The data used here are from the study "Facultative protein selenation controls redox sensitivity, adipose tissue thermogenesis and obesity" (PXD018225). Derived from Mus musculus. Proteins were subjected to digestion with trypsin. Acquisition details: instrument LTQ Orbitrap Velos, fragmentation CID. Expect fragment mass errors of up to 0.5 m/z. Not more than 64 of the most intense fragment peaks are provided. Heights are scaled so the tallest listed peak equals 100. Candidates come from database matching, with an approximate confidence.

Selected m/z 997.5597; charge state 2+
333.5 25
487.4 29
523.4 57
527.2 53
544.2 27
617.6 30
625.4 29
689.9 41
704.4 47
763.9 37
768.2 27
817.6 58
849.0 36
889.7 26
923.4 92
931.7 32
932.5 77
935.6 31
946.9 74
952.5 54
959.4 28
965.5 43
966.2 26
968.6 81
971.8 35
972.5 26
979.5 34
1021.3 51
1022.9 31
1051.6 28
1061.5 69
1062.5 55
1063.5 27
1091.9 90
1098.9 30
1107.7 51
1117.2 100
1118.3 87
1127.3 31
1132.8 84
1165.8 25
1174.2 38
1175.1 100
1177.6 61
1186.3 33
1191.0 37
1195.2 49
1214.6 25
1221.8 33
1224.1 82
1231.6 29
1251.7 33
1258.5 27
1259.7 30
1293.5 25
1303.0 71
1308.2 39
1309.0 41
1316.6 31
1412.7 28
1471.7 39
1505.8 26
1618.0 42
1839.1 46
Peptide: [TMT6plex]-FITLIDNFYDFK[TMT6plex] [90%]
Modified residues: a TMT 6/10/11-plex tag on the N-terminus and a TMT 6/10/11-plex tag on K12; Elemental formula: C92[13C]8H146N16[15N]2O24; Precursor mass error: +4.1 ppm; Bonds covered: 5 of 11; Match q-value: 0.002; Precursor neutral mass: 1993.105 Da; Residues the ladder does not order: I2-L4, N7-D10, F11-K12
Matched peaks: y2 +FK[TMT6plex] 523.4 | y7 1177.6 | y11 1618.0 | b4 704.4 | b5 +I 817.6 | b6 +D 932.5 | b10 1471.7 | a8 1165.8